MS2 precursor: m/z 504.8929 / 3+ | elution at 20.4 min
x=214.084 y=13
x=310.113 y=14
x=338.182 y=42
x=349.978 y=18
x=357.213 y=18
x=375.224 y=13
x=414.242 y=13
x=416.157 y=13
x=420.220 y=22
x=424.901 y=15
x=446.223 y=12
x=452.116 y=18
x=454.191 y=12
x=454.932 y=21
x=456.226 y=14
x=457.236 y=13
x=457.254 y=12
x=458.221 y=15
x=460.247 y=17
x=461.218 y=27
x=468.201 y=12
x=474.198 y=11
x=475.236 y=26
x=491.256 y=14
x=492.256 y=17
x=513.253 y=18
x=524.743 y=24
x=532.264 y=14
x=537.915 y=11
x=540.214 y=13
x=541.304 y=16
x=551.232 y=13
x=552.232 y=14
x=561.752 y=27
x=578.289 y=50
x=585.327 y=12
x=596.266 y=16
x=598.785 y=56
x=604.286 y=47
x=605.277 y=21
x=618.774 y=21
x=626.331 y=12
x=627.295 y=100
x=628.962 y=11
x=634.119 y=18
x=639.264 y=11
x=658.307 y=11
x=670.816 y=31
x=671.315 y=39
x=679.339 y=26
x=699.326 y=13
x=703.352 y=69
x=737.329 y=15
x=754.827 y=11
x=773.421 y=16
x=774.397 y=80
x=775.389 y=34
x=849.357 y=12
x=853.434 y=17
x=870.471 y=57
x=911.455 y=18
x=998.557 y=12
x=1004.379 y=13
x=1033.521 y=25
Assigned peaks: 338.182: y2+ +YR, 475.236: y3+ +H, 604.286: y4+ +E, 703.352: y5+ +V, 774.397: y6+ +A, 911.455: y7+ +H, 456.226: y7++, 513.253: y8++ +N, 598.785: y10++ +GN, 627.295: y11++ +G, 670.816: y12++ +S, 699.326: y13++ +G, 457.236: y3-H2O+, 458.221: y3-NH3+, 561.752: y9-NH3++, 618.774: y11-NH3++, 671.315: y12++ iso1
Possible identities: {"DGSGGNNHAVEHYR": "very strong"}
Modifications: none
Molecular formula: C61H89N23O23
Error: +4.4 ppm
Explained intensity: 43%
Bond coverage: 11 of 13
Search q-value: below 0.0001
Measured neutral mass: 1511.657 Da

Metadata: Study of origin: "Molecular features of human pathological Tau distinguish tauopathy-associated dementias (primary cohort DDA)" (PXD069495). organism=Homo sapiens. Sample conditions: material: cerebral cortex; clinical group: chronic traumatic encephalopathy; extract: sarkosyl-insoluble fraction. Proteolysis was carried out with trypsin. The instrument used was timsTOF Pro.